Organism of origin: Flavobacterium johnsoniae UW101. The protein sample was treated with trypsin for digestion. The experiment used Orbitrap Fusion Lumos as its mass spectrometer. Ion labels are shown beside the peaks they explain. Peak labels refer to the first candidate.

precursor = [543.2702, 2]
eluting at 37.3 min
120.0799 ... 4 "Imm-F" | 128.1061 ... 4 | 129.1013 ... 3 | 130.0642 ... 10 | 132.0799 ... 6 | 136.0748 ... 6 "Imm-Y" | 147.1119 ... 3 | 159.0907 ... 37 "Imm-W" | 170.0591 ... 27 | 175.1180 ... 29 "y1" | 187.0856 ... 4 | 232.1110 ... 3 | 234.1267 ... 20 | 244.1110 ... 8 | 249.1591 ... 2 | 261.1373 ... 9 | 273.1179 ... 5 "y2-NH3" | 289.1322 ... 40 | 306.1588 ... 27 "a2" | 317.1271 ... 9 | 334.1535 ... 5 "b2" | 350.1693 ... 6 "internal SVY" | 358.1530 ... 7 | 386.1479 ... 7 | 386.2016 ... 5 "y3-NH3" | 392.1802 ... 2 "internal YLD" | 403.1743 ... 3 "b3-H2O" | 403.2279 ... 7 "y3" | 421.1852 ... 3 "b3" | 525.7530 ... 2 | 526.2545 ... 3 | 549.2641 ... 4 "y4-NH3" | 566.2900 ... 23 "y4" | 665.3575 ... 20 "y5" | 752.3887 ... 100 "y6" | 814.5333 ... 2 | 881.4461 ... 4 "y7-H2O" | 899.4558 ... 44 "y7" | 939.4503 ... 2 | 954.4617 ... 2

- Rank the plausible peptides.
  - WFSVYLDR, 0.99

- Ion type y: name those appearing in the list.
  y1, y3, y4, y5, y6 and y7.

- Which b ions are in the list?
  b2 and b3.

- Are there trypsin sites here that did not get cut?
  Zero missed sites.